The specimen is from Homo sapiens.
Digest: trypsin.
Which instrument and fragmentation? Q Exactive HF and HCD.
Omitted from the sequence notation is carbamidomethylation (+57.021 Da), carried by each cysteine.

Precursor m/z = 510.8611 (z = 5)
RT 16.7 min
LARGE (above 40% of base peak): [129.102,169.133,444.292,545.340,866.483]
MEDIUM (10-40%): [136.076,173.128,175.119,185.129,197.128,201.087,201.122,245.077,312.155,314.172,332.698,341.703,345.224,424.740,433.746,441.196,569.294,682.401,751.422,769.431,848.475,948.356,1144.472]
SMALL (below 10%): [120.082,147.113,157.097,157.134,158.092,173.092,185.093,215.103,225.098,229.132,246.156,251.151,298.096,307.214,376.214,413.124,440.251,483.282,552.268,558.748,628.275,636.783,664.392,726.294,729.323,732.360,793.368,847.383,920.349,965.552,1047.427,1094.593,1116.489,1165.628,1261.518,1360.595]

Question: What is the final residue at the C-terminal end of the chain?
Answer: Arginine (R).

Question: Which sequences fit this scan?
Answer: KPVDEYKDCHLAQ(deam)VPSHTVVAR [98%]

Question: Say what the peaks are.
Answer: y1 at 175.119 | y2 at 246.156 | y3 at 345.224 | y4 at 444.292 | y5 at 545.340 | y6 at 682.401 | y6^2+ at 341.703 | y7 at 769.431 | y8 at 866.483 | y8^2+ at 433.746 | y9 at 965.552 | y9^2+ at 483.282 | y10 at 1094.593 | y11 at 1165.628 | b4 at 440.251 | b5 at 569.294 | b6 at 732.360 | b10^2+ at 636.783 | b13^2+ at 793.368 | y1-NH3 at 158.092 | y2-NH3 at 229.132 | y6-H2O at 664.392 | y6-H2O^2+ at 332.698 | y7-H2O at 751.422 | y7-H2O^2+ at 376.214 | y8-H2O at 848.475 | y8-H2O^2+ at 424.740 | b3-H2O at 307.214 | b5-NH3 at 552.268 | b10-NH3^2+ at 628.275 | PS-CO internal at 157.097 | LA-CO internal at 157.134 | PV-CO internal at 169.133 | AQ(deam)-CO internal at 173.092 | TV-CO internal at 173.128 | PS internal at 185.093 | LA internal at 185.129 | PV internal at 197.128 | AQ(deam) internal at 201.087 | TV internal at 201.122 | VD internal at 215.103 | SH internal at 225.098 | DE internal at 245.077 | HL internal at 251.151 | CH internal at 298.096 | PVD internal at 312.155 | LAQ(deam) internal at 314.172 | DCH internal at 413.124 | PVDE internal at 441.196 | immonium Y at 136.076

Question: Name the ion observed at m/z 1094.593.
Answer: You are looking at y10 at m/z 1094.593, which corresponds to the last 10 residues (QVPSHTVVAR), charge 1+.

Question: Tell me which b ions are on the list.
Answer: b4, b5, b6, b10 and b13.